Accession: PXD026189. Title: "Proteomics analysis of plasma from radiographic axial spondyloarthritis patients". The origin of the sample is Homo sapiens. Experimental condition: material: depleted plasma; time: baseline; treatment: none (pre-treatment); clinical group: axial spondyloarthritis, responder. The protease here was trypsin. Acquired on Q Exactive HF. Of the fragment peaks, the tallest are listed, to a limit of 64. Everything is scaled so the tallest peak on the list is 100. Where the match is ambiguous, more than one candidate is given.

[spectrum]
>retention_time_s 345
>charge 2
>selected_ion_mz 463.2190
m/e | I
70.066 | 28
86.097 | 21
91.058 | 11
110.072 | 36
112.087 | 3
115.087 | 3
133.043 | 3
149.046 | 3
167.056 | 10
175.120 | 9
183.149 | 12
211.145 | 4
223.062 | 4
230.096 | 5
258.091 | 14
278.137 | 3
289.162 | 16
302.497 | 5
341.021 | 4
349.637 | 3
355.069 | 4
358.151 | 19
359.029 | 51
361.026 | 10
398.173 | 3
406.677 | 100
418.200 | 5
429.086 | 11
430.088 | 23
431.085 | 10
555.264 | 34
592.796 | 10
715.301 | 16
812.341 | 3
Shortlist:
* LPC[+57.0215]HENR	very high
Theoretical neutral mass: 924.4236 Da | Precursor error: -0.1 ppm | Matched intensity: 67% | Backbone bonds with an ion: 6 of 6 | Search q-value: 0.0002 | Observed mass: 924.423 Da | Order taken from the database: none
Fragment ions:
y6++: 406.677
immonium H: 110.072
y4+: 555.264
immonium P: 70.066
immonium L/I: 86.097
y5++: 358.151
y2+: 289.162
y5+: 715.301
internal PC[+57.0215]: 258.091
a2+: 183.149
y1+: 175.120
y3+: 418.200
internal PC[+57.0215]-CO: 230.096
b2+: 211.145
immonium C(cam): 133.043
y5-NH3++: 349.637
y4++: 278.137
immonium R-NH3: 112.087
y6+: 812.341